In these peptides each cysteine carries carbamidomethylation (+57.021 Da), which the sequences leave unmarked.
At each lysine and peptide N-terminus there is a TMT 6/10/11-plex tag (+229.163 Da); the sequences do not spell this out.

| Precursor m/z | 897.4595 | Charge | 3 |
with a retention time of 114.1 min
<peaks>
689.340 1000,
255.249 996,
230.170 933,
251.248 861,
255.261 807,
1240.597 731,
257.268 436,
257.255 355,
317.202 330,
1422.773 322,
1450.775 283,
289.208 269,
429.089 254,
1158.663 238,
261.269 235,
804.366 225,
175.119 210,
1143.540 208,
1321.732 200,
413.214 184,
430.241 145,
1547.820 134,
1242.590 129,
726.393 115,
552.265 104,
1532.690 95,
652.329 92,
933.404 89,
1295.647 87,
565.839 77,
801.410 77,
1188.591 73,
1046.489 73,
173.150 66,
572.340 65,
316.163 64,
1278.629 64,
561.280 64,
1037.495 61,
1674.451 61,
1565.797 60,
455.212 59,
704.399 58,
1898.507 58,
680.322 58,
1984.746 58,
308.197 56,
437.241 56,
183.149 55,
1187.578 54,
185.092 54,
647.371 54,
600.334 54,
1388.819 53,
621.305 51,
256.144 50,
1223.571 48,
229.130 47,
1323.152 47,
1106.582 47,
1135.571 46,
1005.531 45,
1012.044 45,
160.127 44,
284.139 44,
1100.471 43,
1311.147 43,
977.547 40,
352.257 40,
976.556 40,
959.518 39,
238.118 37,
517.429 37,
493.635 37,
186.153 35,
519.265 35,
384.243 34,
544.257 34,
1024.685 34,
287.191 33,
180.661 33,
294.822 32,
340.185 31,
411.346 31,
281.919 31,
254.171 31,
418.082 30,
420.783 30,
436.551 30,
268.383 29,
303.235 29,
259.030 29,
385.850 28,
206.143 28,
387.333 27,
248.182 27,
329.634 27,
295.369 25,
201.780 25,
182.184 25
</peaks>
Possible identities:
1. SPWSNKYEPPIEDGAMPSAR (high)
Error: -0.3 ppm; Bonds covered: 14 of 19; Observed mass: 2689.357 Da; Order taken from the database: P2-W3, S4-N5, G14-A15, P17-A19
Marked peaks:
175.119: y1
229.130: y2-NH3
230.170: tag ion
289.208: a1
308.197: int(PPI)
316.163: y3-NH3
317.202: b1
340.185: int(PIE)
413.214: y4-NH3
430.241: y4
437.241: int(EPPI)
455.212: int(PIED)
544.257: y5-NH3
552.265: int(PPIED)
561.280: y5
572.340: a3
600.334: b3
689.340: y7
801.410: b5
804.366: y8
933.404: y9
1005.531: int(PWSNKY)
1037.495: y17-NH3++
1046.489: y10
1143.540: y11
1158.663: b6
1187.578: y19++
1223.571: y12-NH3
1240.597: y12
1321.732: b7
1422.773: a8
1450.775: b8
1532.690: y14
1547.820: b9

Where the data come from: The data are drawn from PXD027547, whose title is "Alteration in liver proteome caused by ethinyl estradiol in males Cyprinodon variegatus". Source species: Cyprinodon variegatus. Cleaved with trypsin. The measurements were made on LTQ Orbitrap Elite.